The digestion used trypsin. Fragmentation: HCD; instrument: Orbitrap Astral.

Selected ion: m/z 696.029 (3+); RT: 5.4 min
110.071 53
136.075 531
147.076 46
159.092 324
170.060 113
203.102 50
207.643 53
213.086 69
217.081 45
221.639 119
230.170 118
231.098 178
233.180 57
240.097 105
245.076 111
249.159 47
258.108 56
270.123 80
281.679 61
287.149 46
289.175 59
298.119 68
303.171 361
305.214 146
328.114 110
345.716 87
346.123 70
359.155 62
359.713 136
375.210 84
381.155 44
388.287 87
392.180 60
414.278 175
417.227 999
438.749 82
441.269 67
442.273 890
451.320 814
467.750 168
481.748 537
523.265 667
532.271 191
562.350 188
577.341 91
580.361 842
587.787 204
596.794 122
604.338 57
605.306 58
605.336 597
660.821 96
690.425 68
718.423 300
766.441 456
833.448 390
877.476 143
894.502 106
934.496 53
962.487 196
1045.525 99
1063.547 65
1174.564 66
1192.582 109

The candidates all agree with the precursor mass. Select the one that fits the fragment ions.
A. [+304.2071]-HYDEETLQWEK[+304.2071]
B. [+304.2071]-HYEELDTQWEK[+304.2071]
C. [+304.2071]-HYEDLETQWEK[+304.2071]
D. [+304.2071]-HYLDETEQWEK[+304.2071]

Candidate D: [+304.2071]-HYLDETEQWEK[+304.2071]. Ion matches (b and y): 11 for A, 11 for B, 13 for C and 19 for D.

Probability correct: 99%
Interpreted peaks:
417.227 → b4 2+
442.273 → b1
580.361 → y2
451.320 → y1
523.265 → b6-H2O 2+
605.336 → b2
481.748 → b5 2+
136.075 → immonium Y
766.441 → y3
833.448 → b4
303.171 → b2 2+
159.092 → immonium W
718.423 → b3
587.787 → b7-H2O 2+
962.487 → b5
532.271 → b6 2+
562.350 → y2-H2O
231.098 → internal ET
414.278 → a1
305.214 → intact tag
877.476 → y4-NH3
359.713 → b3 2+
596.794 → b7 2+
221.639 → b1 2+
245.076 → internal DE
328.114 → internal DET-H2O
1192.582 → b7
894.502 → y4
240.097 → internal EQ-H2O
1045.525 → b6-H2O
660.821 → b8 2+
577.341 → a2
375.210 → y3-NH3 2+
438.749 → y4-H2O 2+
346.123 → internal DET
213.086 → internal ET-H2O
690.425 → a3
1174.564 → b7-H2O
1063.547 → b6
359.155 → internal TEQ
281.679 → y2-H2O 2+
392.180 → internal YLD
258.108 → internal EQ
934.496 → a5
110.071 → immonium H
203.102 → internal ET-CO
217.081 → internal DE-CO